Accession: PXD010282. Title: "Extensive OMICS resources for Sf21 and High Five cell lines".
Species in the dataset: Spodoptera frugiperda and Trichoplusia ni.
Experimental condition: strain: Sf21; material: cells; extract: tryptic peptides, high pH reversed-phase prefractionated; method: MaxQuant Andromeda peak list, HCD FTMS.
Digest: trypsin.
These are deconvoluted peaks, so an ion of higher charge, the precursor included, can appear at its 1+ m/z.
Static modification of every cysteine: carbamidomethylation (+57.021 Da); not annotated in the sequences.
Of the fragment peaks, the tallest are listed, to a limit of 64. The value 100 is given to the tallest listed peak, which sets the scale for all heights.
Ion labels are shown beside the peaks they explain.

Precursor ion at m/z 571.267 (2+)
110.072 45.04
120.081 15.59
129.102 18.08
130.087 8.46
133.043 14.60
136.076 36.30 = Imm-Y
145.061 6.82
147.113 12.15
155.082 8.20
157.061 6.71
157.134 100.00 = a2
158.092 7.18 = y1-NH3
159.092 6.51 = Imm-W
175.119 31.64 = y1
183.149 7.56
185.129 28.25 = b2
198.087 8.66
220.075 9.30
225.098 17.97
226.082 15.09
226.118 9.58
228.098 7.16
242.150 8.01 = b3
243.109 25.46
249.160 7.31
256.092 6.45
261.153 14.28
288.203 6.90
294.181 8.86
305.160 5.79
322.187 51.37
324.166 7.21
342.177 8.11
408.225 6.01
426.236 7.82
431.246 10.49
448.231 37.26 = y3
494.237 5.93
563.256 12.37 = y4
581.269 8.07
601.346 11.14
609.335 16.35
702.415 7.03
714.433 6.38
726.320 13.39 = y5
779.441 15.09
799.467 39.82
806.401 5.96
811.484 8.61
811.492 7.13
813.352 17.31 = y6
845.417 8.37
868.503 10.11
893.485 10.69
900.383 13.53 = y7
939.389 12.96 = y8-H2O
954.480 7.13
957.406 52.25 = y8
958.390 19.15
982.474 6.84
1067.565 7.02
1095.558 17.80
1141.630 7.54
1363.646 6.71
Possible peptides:
- ALGSSYDWSR	high, 99%
Modifications: none | Formula: C50H72N14O17 | Intensity explained: 38% | Cleavages seen: 7 of 9 | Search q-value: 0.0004 | Observed mass: 1140.519 Da | Residues the ladder does not order: A1-L2, W8-S9